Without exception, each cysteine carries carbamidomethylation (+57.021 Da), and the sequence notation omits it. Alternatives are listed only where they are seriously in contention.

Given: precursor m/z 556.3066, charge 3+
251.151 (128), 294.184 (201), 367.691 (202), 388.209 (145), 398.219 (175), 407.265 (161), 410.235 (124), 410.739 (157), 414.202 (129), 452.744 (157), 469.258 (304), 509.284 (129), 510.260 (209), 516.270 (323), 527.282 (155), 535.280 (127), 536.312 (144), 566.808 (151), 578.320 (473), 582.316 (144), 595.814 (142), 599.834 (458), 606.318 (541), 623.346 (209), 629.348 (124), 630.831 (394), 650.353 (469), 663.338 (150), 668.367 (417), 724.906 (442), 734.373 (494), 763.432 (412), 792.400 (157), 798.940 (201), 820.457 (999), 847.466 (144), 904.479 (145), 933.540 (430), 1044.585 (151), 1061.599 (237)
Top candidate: no peptide assigned
Neutral mass: 1665.898 Da

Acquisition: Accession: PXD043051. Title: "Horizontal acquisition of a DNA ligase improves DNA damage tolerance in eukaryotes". The sample analysed here came from Adineta vaga. Sample conditions: material: whole animal soluble protein extract. The proteins had been digested by trypsin. Mass spectrometer: timsTOF Pro.